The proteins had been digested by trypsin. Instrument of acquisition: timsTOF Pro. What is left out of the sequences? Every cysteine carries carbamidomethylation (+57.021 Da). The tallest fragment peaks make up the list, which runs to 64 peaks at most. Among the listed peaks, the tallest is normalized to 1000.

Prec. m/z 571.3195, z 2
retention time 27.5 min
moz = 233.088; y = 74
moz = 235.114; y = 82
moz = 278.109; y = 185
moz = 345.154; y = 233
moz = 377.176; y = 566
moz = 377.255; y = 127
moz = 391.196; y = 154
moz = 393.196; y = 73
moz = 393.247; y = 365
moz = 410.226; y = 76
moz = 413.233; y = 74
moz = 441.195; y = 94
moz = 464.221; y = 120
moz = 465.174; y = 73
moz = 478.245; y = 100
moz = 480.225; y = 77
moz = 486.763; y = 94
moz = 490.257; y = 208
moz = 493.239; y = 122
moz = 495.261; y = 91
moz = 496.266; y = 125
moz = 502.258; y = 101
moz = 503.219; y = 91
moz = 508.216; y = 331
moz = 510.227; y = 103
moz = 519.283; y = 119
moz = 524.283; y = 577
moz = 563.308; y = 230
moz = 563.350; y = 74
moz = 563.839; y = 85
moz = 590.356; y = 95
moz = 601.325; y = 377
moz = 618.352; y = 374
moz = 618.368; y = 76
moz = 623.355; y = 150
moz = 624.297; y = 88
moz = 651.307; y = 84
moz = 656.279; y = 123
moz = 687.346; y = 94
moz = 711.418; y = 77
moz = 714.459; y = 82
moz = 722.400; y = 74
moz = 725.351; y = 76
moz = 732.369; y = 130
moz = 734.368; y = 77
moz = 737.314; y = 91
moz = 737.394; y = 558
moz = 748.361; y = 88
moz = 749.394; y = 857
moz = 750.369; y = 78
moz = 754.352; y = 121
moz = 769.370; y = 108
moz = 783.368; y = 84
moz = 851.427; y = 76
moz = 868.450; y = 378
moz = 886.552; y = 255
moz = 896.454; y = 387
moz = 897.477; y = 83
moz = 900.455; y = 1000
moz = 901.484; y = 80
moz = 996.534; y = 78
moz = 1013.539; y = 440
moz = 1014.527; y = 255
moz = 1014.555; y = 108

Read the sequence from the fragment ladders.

The neutral mass of the precursor (m/z 571.3195, 2+) is 1140.624 Da.

Here is the y series, read from the C-terminus and starting from water plus a proton (19.018):
y(n) 393.247: +374.229 = a gap that this step does not resolve
y(n) 524.283: +131.036 = M
y(n) 623.355: +99.072 = V
y(n) 737.394: +114.039 = N
y(n) 900.455: +163.061 = Y
y(n) 1013.539: +113.084 = L/I
From the end of the y ladder to the whole peptide (MH+): 128.09 = K

Start at 1.007 (a proton) and follow the b series from the N-terminus:
b(n) 519.283: +518.276 = a gap that this step does not resolve
b(n) 618.368: +99.085 = V
b(n) 749.394: +131.026 = M
b(n) 896.454: +147.060 = F
Final b -> MH+ less water: 227.17 = a gap that could be K + V

That gives KLYNVMF[227.17]; these steps do not settle the rest. Read L as L or I.

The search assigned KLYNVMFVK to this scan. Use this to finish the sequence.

VK weighs 227.163, for the gap of 227.17.
Whole peptide: calculated 1140.637 Da, measured 1140.624.

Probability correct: 0.99
Fragment annotation: 278.109: internal-YN, 345.154: internal-NVM, 377.176: internal-YNV, 377.255: a(3), 391.196: internal-LYN, 393.247: y(3), 490.257: internal-LYNV, 502.258: b(4)-NH3, 508.216: internal-YNVM, 519.283: b(4), 524.283: y(4), 590.356: a(5), 601.325: b(5)-NH3, 618.368: b(5), 623.355: y(5), 732.369: b(6)-NH3, 737.394: y(6), 749.394: b(6), 896.454: b(7), 900.455: y(7), 1013.539: y(8)